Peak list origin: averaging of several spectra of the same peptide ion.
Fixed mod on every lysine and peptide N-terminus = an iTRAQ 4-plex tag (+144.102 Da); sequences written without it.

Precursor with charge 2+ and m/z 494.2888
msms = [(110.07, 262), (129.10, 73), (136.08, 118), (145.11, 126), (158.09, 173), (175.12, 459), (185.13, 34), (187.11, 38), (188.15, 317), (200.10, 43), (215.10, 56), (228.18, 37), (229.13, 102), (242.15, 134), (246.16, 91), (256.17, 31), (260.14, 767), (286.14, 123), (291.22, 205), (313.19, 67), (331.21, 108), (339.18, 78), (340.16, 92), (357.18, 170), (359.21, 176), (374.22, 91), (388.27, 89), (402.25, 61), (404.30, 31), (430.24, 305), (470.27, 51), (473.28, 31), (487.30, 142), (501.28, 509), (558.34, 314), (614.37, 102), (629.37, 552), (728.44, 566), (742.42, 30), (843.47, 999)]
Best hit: DVAAIQAR
Conf.: very high
PTMs: only the fixed ones
Molecular formula: C39[13C]3H74N13[15N]O13
Monoisotopic mass: 986.5631 Da
Matched intensity: 65%
Backbone bonds with an ion: 7 of 7
Residues whose order the peaks leave open: none
Labelled peaks:
  175.12 y1+
  246.16 y2+
  374.22 y3+
  487.30 y4+
  558.34 y5+
  629.37 y6+
  728.44 y7+
  260.14 b1+
  359.21 b2+
  430.24 b3+
  501.28 b4+
  614.37 b5+
  742.42 b6+
  158.09 y1-NH3+
  229.13 y2-NH3+
  470.27 y4-NH3+
  331.21 a2+
  402.25 a3+
  473.28 a4+
  185.13 int. AI
  200.10 int. QA
  242.15 int. IQ
  256.17 int. AAI
  313.19 int. AIQ
  145.11 cleaved tag

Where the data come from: The sample material stems from Plasmodium falciparum. MS2 fragmentation method: HCD.